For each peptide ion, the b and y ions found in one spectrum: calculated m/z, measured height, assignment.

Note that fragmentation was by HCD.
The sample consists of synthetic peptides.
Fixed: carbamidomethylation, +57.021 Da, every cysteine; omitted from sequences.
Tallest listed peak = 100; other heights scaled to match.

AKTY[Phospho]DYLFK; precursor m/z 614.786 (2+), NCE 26
	'147.113': 28 (y1)
	'200.139': 38 (b2)
	'294.181': 40 (y2)
	'301.187': 5 (b3)
	'407.265': 6 (y3)
	'468.199': 1 (b7++)
	'515.220': 4 (y7++)
	'570.329': 23 (y4)
	'579.268': 38 (y8++)
	'659.244': 23 (b5)
	'685.356': 4 (y5)
	'822.307': 10 (b6)
	'928.385': 14 (y6)
	'935.391': 28 (b7)
	'1029.433': 100 (y7)
	'1082.459': 20 (b8)

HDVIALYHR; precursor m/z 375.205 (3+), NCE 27
	'156.593': 7 (y2++)
	'175.119': 31 (y1)
	'233.126': 2 (b4++)
	'238.124': 16 (y3++)
	'253.093': 28 (b2)
	'268.645': 2 (b5++)
	'294.666': 9 (y4++)
	'312.178': 46 (y2)
	'330.185': 5 (y5++)
	'352.162': 50 (b3)
	'386.727': 2 (y6++)
	'465.246': 44 (b4)
	'475.241': 100 (y3)
	'536.283': 59 (b5)
	'588.325': 34 (y4)
	'649.367': 10 (b6)
	'659.362': 24 (y5)
	'772.446': 3 (y6)

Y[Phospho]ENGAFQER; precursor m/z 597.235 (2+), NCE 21
	'175.119': 16 (y1)
	'304.162': 28 (y2)
	'373.080': 86 (b2)
	'411.199': 16 (y7++)
	'432.220': 45 (y3)
	'475.720': 6 (y8++)
	'487.122': 20 (b3)
	'544.144': 23 (b4)
	'579.289': 92 (y4)
	'615.181': 34 (b5)
	'650.326': 26 (y5)
	'707.347': 73 (y6)
	'762.249': 15 (b6)
	'821.390': 100 (y7)
	'890.308': 7 (b7)
	'950.433': 3 (y8)
	'1019.351': 6 (b8)

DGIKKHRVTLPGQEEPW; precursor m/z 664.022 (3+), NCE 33
	'205.097': 13 (y1)
	'286.140': 1 (b3)
	'302.150': 100 (y2)
	'542.330': 2 (b5)
	'574.849': 8 (b10++)
	'623.375': 2 (b11++)
	'651.886': 5 (b12++)
	'715.915': 12 (b13++)
	'780.436': 14 (b14++)
	'844.958': 31 (b15++)
	'1148.690': 5 (b10)

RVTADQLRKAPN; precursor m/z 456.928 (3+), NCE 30
	'133.061': 7 (y1)
	'230.114': 70 (y2)
	'256.177': 3 (b2)
	'272.148': 2 (b5++)
	'301.151': 5 (y3)
	'336.177': 2 (b6++)
	'357.224': 8 (b3)
	'413.748': 29 (y7++)
	'428.262': 13 (b4)
	'429.246': 4 (y4)
	'470.770': 16 (b8++)
	'471.262': 8 (y8++)
	'534.817': 53 (b9++)
	'543.289': 70 (b5)
	'570.336': 100 (b10++)
	'585.347': 8 (y5)
	'606.838': 3 (y11++)
	'618.862': 5 (b11++)
	'671.347': 12 (b6)
	'698.431': 4 (y6)

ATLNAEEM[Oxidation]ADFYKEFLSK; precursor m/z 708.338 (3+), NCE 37
	'147.113': 38 (y1)
	'173.092': 66 (b2)
	'234.145': 100 (y2)
	'286.176': 4 (b3)
	'347.229': 28 (y3)
	'400.219': 6 (b4)
	'471.256': 6 (b5)
	'494.297': 37 (y4)
	'531.287': 5 (y8++)
	'588.800': 5 (y9++)
	'623.340': 34 (y5)
	'697.837': 10 (y11++)
	'751.435': 37 (y6)
	'762.358': 8 (y12++)
	'826.879': 3 (y13++)
	'862.398': 7 (y14++)
	'914.498': 30 (y7)
	'919.419': 3 (y15++)
	'1061.567': 28 (y8)
	'1176.594': 23 (y9)
	'1247.631': 24 (y10)
	'1394.666': 5 (y11)
	'1523.709': 4 (y12)

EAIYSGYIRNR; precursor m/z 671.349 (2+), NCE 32
	'175.119': 42 (y1)
	'201.087': 100 (b2)
	'289.162': 16 (y2)
	'314.171': 42 (b3)
	'389.720': 12 (y6++)
	'433.236': 13 (y7++)
	'445.263': 5 (y3)
	'477.234': 6 (b4)
	'514.767': 34 (y8++)
	'571.309': 50 (y9++)
	'606.828': 86 (y10++)
	'721.410': 6 (y5)
	'778.432': 15 (y6)
	'784.351': 3 (b7)
	'865.464': 43 (y7)
	'1028.527': 43 (y8)
	'1053.536': 12 (b9)
	'1141.611': 3 (y9)
	'1167.579': 16 (b10)

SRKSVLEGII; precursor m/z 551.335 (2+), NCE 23
	'132.102': 4 (y1)
	'244.140': 1 (b2)
	'245.186': 3 (y2)
	'302.207': 2 (y3)
	'400.735': 6 (b7++)
	'429.246': 13 (b8++)
	'431.250': 2 (y4)
	'485.788': 100 (b9++)
	'544.334': 1 (y5)
	'558.336': 4 (b5)
	'671.420': 7 (b6)
	'800.462': 9 (b7)
	'857.484': 8 (b8)
	'970.568': 6 (b9)

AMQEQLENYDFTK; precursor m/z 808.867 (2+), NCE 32
	'147.113': 22 (y1)
	'203.085': 42 (b2)
	'248.160': 47 (y2)
	'331.143': 42 (b3)
	'395.229': 53 (y3)
	'460.186': 26 (b4)
	'510.256': 57 (y4)
	'588.245': 8 (b5)
	'673.319': 42 (y5)
	'701.329': 7 (b6)
	'787.362': 75 (y6)
	'916.405': 100 (y7)
	'1029.489': 92 (y8)
	'1157.547': 46 (y9)
	'1286.590': 62 (y10)
	'1414.649': 14 (y11)

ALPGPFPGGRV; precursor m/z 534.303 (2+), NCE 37
	'185.128': 3 (b2)
	'243.145': 9 (y5++)
	'316.679': 3 (y6++)
	'365.206': 8 (y7++)
	'388.230': 5 (y4)
	'393.716': 3 (y8++)
	'442.243': 12 (y9++)
	'485.283': 100 (y5)
	'632.352': 13 (y6)
	'729.404': 18 (y7)
	'786.426': 37 (y8)
	'883.478': 14 (y9)

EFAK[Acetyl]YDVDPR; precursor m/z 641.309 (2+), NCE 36
	'175.119': 8 (y1)
	'272.172': 100 (y2)
	'277.118': 4 (b2)
	'486.267': 2 (y4)
	'601.294': 4 (y5)
	'764.357': 10 (y6)
	'934.463': 3 (y7)
	'1005.500': 4 (y8)